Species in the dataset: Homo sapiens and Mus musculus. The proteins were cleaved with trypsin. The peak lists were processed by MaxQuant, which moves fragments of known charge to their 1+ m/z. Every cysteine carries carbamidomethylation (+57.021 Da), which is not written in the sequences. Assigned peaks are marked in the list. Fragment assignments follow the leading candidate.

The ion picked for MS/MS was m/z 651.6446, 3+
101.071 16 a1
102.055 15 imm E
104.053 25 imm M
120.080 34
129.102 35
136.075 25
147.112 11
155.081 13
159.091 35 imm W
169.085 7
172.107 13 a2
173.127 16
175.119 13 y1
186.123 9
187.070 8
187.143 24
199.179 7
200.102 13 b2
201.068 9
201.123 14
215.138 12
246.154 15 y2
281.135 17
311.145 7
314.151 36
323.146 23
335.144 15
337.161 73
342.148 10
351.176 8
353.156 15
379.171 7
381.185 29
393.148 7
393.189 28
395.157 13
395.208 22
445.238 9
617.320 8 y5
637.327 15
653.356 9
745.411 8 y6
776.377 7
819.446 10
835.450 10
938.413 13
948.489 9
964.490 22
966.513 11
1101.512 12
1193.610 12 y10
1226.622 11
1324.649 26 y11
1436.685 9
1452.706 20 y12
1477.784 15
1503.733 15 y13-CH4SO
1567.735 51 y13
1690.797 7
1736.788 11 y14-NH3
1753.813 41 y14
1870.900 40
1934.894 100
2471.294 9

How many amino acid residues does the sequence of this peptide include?
It contains 16 residues.

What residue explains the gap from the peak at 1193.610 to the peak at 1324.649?
Gap 131.039: methionine (M), residue mass 131.040.

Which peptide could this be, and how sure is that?
QAWDQMM[+15.9949]STLKELEAR
Estimated confidence: 0.95
Alternative assignments: none

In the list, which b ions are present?
b2.